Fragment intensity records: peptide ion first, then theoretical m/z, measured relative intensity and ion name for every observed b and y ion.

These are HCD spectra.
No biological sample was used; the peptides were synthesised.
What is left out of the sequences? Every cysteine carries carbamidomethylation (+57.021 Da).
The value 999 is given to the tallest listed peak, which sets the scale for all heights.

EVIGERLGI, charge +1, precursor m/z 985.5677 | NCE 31
• 856.525/894 "y8"
• 854.473/459 "b8"
• 757.457/133 "y7"
• 684.367/999 "b6"
• 644.373/153 "y6"
• 528.266/129 "b5"
• 458.309/856 "y4"
• 342.202/173 "b3"
• 229.118/399 "b2"

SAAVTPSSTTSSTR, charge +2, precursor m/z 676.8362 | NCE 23
• 1194.596/12 "y12"
• 1123.559/48 "y11"
• 1024.491/482 "y10"
• 990.474/3 "b11"
• 923.443/999 "y9"
• 903.442/2 "b10"
• 826.390/27 "y8"
• 802.394/4 "b9"
• 739.358/25 "y7"
• 701.346/6 "b8"
• 652.326/23 "y6"
• 633.320/5 "y13++"
• 614.314/8 "b7"
• 597.802/72 "y12++"
• 562.283/35 "y11++"
• 551.278/17 "y5"
• 527.282/10 "b6"
• 512.749/229 "y10++"
• 462.225/199 "y9++"
• 450.231/13 "y4"
• 430.230/454 "b5"
• 363.199/9 "y3"
• 329.182/328 "b4"
• 276.167/4 "y2"
• 230.114/350 "b3"
• 175.119/5 "y1"
• 159.076/55 "b2"

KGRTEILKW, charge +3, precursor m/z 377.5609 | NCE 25
• 798.483/456 "b7"
• 685.399/109 "b6"
• 572.315/45 "b5"
• 559.360/45 "y4"
• 501.790/999 "y8++"
• 463.793/228 "b8++"
• 446.276/107 "y3"
• 399.745/131 "b7++"
• 343.203/54 "b6++"
• 333.192/127 "y2"
• 286.661/42 "b5++"
• 205.097/467 "y1"

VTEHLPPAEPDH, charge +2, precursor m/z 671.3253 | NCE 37
• 875.426/61 "y8"
• 762.342/999 "y7"
• 665.289/218 "y6"
• 580.309/204 "b5"
• 568.236/71 "y5"
• 467.225/418 "b4"
• 381.674/75 "y7++"
• 368.156/859 "y3"
• 271.104/206 "y2"
• 201.123/81 "b2"
• 156.077/694 "y1"

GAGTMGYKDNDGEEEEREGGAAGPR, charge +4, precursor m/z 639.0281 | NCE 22
• 894.375/2 "y17++"
• 809.016/45 "y23+++"
• 790.008/10 "y22+++"
• 779.840/3 "y15++"
• 756.326/56 "y21+++"
• 722.327/14 "y14++"
• 712.646/64 "y20+++"
• 693.816/8 "y13++"
• 693.638/10 "y19+++"
• 648.762/5 "b13++"
• 639.284/999 "y18+++"
• 629.295/24 "y12++"
• 564.773/8 "y11++"
• 558.243/6 "y16+++"
• 555.730/4 "b11++"
• 500.252/5 "y10++"
• 435.731/2 "y9++"
• 418.175/7 "b5"
• 400.230/2 "y4"
• 329.193/3 "y3"
• 287.135/12 "b4"
• 186.087/4 "b3"
• 175.119/2 "y1"
• 129.066/9 "b2"

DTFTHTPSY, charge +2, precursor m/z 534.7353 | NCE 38
• 887.389/56 "b8"
• 852.389/85 "y7"
• 800.357/29 "b7"
• 705.320/59 "y6"
• 703.305/310 "b6"
• 604.273/54 "y5"
• 602.257/161 "b5"
• 467.214/183 "y4"
• 465.198/52 "b4"
• 444.198/28 "b8++"
• 426.698/13 "y7++"
• 400.682/6 "b7++"
• 366.166/410 "y3"
• 364.150/35 "b3"
• 352.156/7 "b6++"
• 269.113/322 "y2"
• 217.082/386 "b2"
• 182.081/999 "y1"

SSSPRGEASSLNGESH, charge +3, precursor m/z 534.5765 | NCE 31
• 1059.506/87 "b11"
• 946.422/999 "b10"
• 901.401/31 "y9"
• 859.390/315 "b9"
• 830.364/84 "y8"
• 772.358/504 "b8"
• 757.845/122 "y15++"
• 743.332/212 "y7"
• 714.329/564 "y14++"
• 701.321/206 "b7"
• 670.813/327 "y13++"
• 656.300/268 "y6"
• 543.216/969 "y5"
• 515.257/39 "b5"
• 451.204/43 "y9++"
• 429.173/699 "y4"
• 386.683/101 "b8++"
• 372.151/73 "y3"
• 328.654/70 "y6++"
• 243.109/772 "y2"
• 175.071/436 "b2"
• 156.077/883 "y1"

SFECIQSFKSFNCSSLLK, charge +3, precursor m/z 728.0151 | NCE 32
• 1545.773/51 "y13"
• 1417.714/278 "y12"
• 1330.682/123 "y11"
• 1183.614/362 "y10"
• 1055.519/759 "y9"
• 974.469/870 "y16++"
• 968.487/298 "y8"
• 909.948/639 "y15++"
• 829.932/423 "y14++"
• 821.419/347 "y7"
• 773.390/378 "y13++"
• 709.361/351 "y12++"
• 707.376/143 "y6"
• 665.845/129 "y11++"
• 592.311/190 "y10++"
• 547.345/116 "y5"
• 524.181/60 "b4"
• 460.313/56 "y4"
• 373.281/113 "y3"
• 364.150/225 "b3"
• 260.197/356 "y2"
• 235.108/999 "b2"
• 147.113/408 "y1"

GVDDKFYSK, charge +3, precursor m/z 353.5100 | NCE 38
• 787.398/18 "y6"
• 672.372/58 "y5"
• 544.277/320 "y4"
• 397.208/357 "y3"
• 394.203/20 "y6++"
• 336.689/39 "y5++"
• 234.145/999 "y2"
• 199.108/123 "y3++"
• 157.097/180 "b2"
• 147.113/568 "y1"

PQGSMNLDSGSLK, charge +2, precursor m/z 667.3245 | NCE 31
• 1236.589/168 "y12"
• 1108.530/999 "y11"
• 1051.509/166 "y10"
• 964.477/166 "y9"
• 843.367/128 "b8"
• 833.436/198 "y8"
• 719.393/141 "y7"
• 618.798/64 "y12++"
• 615.255/82 "b6"
• 606.309/233 "y6"
• 526.258/37 "y10++"
• 491.282/361 "y5"
• 404.250/92 "y4"
• 370.172/102 "b4"
• 347.229/66 "y3"
• 283.140/182 "b3"
• 260.197/112 "y2"
• 226.119/912 "b2"
• 147.113/387 "y1"

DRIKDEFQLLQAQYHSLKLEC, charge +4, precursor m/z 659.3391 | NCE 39
• 1489.747/11 "y12"
• 1258.679/13 "b10"
• 1248.604/57 "y10"
• 1177.567/17 "y9"
• 1145.595/38 "b9"
• 1049.508/60 "y8"
• 1032.511/85 "b8"
• 943.481/14 "b15++"
• 939.483/47 "y15++"
• 904.452/76 "b7"
• 886.445/140 "y7"
• 840.441/42 "y20+++"
• 801.919/13 "y13++"
• 757.384/207 "b6"
• 749.386/136 "y6"
• 745.377/37 "y12++"
• 729.391/76 "b12++"
• 693.872/16 "b11++"
• 688.835/26 "y11++"
• 662.354/59 "y5"
• 629.843/49 "b10++"
• 628.341/313 "b5"
• 624.806/49 "y10++"
• 589.287/13 "y9++"
• 573.301/98 "b9++"
• 549.270/159 "y4"
• 525.258/34 "y8++"
• 516.759/106 "b8++"
• 513.314/159 "b4"
• 452.730/106 "b7++"
• 443.726/103 "y7++"
• 421.175/70 "y3"
• 420.231/14 "b10+++"
• 385.219/203 "b3"
• 379.196/88 "b6++"
• 314.674/109 "b5++"
• 308.091/119 "y2"
• 272.135/215 "b2"
• 179.048/999 "y1"